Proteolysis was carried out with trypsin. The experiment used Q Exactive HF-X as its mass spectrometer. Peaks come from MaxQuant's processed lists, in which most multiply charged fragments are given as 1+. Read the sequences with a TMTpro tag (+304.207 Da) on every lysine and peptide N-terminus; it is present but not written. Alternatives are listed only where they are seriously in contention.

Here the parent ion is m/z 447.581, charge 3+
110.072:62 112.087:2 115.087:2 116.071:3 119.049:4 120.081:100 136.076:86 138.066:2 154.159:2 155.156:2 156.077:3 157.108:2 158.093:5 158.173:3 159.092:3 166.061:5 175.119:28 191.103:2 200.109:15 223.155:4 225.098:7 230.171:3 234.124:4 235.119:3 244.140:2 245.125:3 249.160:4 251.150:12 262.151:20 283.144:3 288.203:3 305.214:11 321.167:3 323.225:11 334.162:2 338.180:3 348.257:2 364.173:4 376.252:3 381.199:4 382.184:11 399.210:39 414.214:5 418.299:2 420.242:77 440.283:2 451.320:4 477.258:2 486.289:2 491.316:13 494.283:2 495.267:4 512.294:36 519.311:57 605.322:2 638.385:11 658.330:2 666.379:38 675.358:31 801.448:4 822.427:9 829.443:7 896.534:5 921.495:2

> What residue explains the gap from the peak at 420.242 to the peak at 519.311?
That is a gap of 99.069, so it matches valine (V) (residue mass 99.068).

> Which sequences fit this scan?
- DVFYLHSR	very strong

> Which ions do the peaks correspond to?
110.07 is imm H, 112.09 is imm R-NH3, 120.08 is imm F, 136.08 is imm Y, 157.11 is y1-H2O+, 158.09 is y1-NH3+, 175.12 is y1+, 191.10 is y3-H2O++, 200.11 is y3++, 223.16 is internal-LH-CO, 225.10 is internal-HS, 244.14 is y2-H2O+, 245.13 is y2-NH3+, 251.15 is internal-LH, 262.15 is y2+, 305.21 is intact tag, 338.18 is y5++, 381.20 is y3-H2O+, 382.18 is y3-NH3+, 399.21 is y3+, 414.21 is internal-YLH, 420.24 is b1+, 491.32 is a2+, 494.28 is y4-H2O+, 495.27 is y4-NH3+, 512.29 is y4+, 519.31 is b2+, 638.39 is a3+, 658.33 is y5-NH3+, 666.38 is b3+, 675.36 is y5+, 801.45 is a4+, 822.43 is y6+, 829.44 is b4+, 921.50 is y7+

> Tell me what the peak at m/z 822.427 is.
The signal at m/z 822.427 corresponds to y6+, namely the last 6 residues (FYLHSR), charge 1+.